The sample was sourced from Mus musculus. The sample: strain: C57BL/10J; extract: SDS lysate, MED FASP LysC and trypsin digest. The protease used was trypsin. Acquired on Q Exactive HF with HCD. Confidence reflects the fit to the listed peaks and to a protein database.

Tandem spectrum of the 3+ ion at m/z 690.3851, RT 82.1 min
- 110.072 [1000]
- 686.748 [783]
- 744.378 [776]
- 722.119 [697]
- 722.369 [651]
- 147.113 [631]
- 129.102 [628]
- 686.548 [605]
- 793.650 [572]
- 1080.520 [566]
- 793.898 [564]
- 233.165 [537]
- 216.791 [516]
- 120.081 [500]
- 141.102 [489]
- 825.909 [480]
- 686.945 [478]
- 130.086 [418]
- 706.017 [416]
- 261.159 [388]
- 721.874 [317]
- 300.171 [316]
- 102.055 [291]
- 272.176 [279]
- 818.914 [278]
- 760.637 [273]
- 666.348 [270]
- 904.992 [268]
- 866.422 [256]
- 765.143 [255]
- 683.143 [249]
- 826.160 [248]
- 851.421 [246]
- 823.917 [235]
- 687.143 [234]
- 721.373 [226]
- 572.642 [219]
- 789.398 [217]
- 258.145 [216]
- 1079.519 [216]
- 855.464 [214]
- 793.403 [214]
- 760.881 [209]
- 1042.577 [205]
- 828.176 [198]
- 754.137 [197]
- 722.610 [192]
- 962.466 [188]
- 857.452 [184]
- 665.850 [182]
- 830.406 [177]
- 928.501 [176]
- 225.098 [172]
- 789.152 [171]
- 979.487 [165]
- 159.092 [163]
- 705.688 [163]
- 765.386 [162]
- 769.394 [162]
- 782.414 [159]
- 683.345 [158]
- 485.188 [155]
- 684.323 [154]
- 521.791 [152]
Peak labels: imm(E) 102.055, imm(F) 120.081, y(1)-H2O 129.102, y(1)-NH3 130.086, y(1) 147.113, a(2) 233.165, b(2) 261.159, int. PEEE 485.188, b(10)^2 521.791, y(6) 744.378, y(16)^2 855.464, y(7) 857.452, y(17)^2 904.992, y(8) 928.501, b(10) 1042.577
Best match: LFVNAQRAAAVALPEEELK 90%
Share of listed intensity explained: 26%
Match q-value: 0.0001
Protein match: Rab3 GTPase-activating protein catalytic subunit (Rab3gap1, Q80UJ7)
Position in protein: 897-915
Protein's organism: Mus musculus
Neutral mass: 2068.133 Da
Order not fixed by the main ion series: L1-F2, N4-A10, P14-L18